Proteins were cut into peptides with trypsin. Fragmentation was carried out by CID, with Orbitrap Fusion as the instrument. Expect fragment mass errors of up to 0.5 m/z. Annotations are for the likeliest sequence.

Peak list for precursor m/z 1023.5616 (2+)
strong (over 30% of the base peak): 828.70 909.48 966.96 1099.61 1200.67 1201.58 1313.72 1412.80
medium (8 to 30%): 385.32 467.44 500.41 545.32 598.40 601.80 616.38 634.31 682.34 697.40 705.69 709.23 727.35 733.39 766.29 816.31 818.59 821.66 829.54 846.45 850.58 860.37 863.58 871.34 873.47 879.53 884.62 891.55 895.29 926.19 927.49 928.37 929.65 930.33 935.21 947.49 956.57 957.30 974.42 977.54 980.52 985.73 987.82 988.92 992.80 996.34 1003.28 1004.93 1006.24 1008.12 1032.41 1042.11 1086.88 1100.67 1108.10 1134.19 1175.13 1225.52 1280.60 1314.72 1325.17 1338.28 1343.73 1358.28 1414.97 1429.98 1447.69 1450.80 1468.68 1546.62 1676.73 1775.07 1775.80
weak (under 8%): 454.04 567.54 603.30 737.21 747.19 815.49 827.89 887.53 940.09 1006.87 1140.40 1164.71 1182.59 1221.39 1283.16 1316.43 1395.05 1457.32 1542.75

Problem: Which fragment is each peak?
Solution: 385.32 (y3 +LPR), 500.41 (y4 +D), 727.35 (y6 +QV), 927.49 (y8 +VT), 1099.61 (y10 +GD), 1200.67 (y11 +T), 1313.72 (y12 +I), 1412.80 (y13 +V), 966.96 (y19²⁺), 634.31 (b7), 733.39 (b8 +V), 846.45 (b9 +I), 947.49 (b10 +T), 1447.69 (b15), 1775.07 (b18 +VDL), 909.48 (y8-H2O), 1182.59 (y11-H2O), 545.32 (b6-H2O), 616.38 (b7-H2O), 818.59 (a9), 1100.67 (y10 isotope), 1201.58 (y11 isotope), 1314.72 (y12 isotope)

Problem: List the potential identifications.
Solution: IGFGSTAVITGDVTQVDLPR (confidence 99%)

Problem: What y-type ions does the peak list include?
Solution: y3, y4, y6, y8, y10, y11, y12, y13 and y19.